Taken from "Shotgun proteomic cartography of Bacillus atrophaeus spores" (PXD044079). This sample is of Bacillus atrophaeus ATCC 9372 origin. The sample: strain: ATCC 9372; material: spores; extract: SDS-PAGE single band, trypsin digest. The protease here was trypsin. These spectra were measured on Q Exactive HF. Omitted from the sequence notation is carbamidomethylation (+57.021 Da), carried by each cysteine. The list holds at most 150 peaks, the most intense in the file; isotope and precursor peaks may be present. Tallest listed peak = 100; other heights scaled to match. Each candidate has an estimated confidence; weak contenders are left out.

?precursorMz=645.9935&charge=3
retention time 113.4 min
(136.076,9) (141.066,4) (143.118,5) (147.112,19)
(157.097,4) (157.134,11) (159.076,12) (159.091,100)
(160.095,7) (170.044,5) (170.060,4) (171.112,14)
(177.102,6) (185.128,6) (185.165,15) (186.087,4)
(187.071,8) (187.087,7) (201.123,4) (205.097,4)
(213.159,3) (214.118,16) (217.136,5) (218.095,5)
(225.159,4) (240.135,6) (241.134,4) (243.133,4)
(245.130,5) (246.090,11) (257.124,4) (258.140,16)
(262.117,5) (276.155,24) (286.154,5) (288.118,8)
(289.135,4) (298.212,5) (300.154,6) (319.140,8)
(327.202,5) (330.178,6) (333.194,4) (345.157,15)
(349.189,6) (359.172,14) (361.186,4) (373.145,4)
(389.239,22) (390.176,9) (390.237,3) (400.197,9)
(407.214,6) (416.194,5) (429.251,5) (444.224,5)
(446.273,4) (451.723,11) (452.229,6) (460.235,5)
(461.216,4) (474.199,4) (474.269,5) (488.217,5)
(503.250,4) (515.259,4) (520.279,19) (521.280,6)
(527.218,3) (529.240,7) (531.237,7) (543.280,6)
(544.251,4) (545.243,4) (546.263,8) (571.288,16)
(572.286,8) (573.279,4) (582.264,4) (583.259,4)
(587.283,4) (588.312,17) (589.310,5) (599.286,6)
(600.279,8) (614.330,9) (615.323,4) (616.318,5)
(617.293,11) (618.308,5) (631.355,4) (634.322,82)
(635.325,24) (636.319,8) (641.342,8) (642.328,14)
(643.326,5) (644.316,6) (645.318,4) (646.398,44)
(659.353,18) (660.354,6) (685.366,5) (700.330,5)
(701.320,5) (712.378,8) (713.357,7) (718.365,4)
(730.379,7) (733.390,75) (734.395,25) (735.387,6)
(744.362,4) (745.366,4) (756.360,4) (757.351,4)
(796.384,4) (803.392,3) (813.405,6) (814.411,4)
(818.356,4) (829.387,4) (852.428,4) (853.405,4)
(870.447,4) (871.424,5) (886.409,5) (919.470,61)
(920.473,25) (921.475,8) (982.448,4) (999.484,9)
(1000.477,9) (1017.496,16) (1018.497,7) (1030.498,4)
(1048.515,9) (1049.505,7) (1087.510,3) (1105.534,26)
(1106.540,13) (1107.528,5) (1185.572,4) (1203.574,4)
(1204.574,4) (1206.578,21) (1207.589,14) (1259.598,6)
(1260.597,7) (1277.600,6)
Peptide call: IGVGFNAATGEWVNMIEK
Certainty: secure, 99%
Close rivals: none close
PTMs: none | Bond coverage: 15 of 17 | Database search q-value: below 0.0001 | Organism: Bacillus atrophaeus | Observed mass: 1934.959 Da | Order taken from the database: I1-G2, V3-G4
Ions assigned: 159.091 -> imm. W; 634.322 -> y5; 733.390 -> y6; 919.470 -> y7; 1105.534 -> y9; 920.473 -> y7+i; 734.395 -> y6+i; 276.155 -> y2; 635.325 -> y5+i; 389.239 -> y3; 1206.578 -> y10; 520.279 -> y4; 147.112 -> y1; 659.353 -> b7; 588.312 -> b6; 571.288 -> b6-NH3; 1017.496 -> b11; 214.118 -> internal-VN; 345.157 -> internal-VNM; 642.328 -> b7-NH3; 1207.589 -> y10+i; 171.112 -> b2; 359.172 -> internal-NMI; 1106.540 -> y9+i; 159.076 -> internal-TG; 617.293 -> y5-NH3; 451.723 -> y7-NH3^2; 246.090 -> internal-NM; 1048.515 -> y8; 999.484 -> b11-H2O; 400.197 -> internal-WVN; 390.176 -> internal-GFNA; 572.286 -> b6-NH3+i; 288.118 -> internal-TGE; 921.475 -> y7+2i; 712.378 -> b8-H2O; 187.071 -> internal-GE; 641.342 -> b7-H2O; 319.140 -> internal-GFN; 160.095 -> imm. W+i; 1260.597 -> y11-NH3; 529.240 -> internal-EWVN; 730.379 -> b8; 713.357 -> b8-NH3; 1018.497 -> b11+i; 531.237 -> internal-WVNM; 177.102 -> internal-GF-CO; 1259.598 -> y11-H2O; 660.354 -> b7+i; 452.229 -> y7-NH3^2+i; 521.280 -> y4+i; 245.130 -> internal-MI; 460.235 -> y7^2; 643.326 -> b7-NH3+i; 488.217 -> internal-NMIE; 474.269 -> b5; 217.136 -> internal-MI-CO; 143.118 -> a2; 589.310 -> b6+i; 286.154 -> internal-WV; 218.095 -> internal-NM-CO; 871.424 -> b10-NH3; 262.117 -> internal-FN; 327.202 -> b4; 870.447 -> b10-H2O; 141.066 -> internal-TG-H2O; 243.133 -> internal-IE; 1030.498 -> y8-H2O; 1203.574 -> b12; 796.384 -> y14-H2O^2; 446.273 -> a5; 631.355 -> a7; 186.087 -> internal-NA; 257.124 -> internal-NAA; 205.097 -> internal-GF; 1185.572 -> b12-H2O; 503.250 -> y4-NH3; 474.199 -> internal-TGEW; 157.097 -> internal-GV; 361.186 -> internal-GVGF; 1204.574 -> b12+i